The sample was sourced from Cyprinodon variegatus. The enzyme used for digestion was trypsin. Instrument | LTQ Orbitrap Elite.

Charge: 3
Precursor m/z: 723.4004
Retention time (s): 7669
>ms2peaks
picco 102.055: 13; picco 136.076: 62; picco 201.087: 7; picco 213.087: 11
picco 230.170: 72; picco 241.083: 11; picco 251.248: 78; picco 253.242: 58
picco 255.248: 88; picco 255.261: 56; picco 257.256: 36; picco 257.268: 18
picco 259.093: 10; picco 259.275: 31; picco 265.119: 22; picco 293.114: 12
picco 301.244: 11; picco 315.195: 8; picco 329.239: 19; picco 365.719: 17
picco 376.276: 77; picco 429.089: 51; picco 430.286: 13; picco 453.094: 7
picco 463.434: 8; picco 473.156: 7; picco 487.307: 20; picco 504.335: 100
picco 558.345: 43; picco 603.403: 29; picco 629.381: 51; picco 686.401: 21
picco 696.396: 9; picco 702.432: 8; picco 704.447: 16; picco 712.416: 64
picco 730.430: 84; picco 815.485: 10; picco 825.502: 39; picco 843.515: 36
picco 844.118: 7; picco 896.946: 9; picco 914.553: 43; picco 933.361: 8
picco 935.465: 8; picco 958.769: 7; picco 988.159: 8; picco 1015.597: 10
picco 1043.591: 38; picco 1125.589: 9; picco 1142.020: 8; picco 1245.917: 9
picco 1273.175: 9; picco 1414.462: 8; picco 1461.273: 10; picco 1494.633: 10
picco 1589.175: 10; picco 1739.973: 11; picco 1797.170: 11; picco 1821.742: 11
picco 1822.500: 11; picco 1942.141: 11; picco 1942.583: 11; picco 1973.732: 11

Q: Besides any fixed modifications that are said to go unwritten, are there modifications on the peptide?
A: Yes, namely a TMT 6/10/11-plex tag on the N-terminus and a TMT 6/10/11-plex tag on K15.

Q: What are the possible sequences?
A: (tmt)-VTQATLAEYEETVQK(tmt), 99%

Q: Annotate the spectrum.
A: y(2) (504.335), b(5) (730.430), y(1) (376.276), whole tag (230.170), b(5)-H2O (712.416), imm(Y) (136.076), b(4) (629.381), b(7) (914.553), b(3) (558.345), b(6)-H2O (825.502), b(8) (1043.591), b(6) (843.515), y(3) (603.403), int. EY-CO (265.119), y(2)-NH3 (487.307), b(1) (329.239), y(4) (704.447), b(2) (430.286), imm(E) (102.055), int. EY (293.114), int. EE-H2O (241.083), a(1) (301.244), a(8) (1015.597), int. EE (259.093), y(5)-H2O (815.485), y(7) (1125.589), a(5) (702.432), int. AE (201.087)

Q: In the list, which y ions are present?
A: y1, y2, y3, y4 and y7.

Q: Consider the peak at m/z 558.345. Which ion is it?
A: The peak at m/z 558.345 is b(3): the first 3 residues (VTQ), charge 1+.

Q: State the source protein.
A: Alpha-aminoadipic semialdehyde dehydrogenase (A0A3Q2CLA6), residues 83 to 97.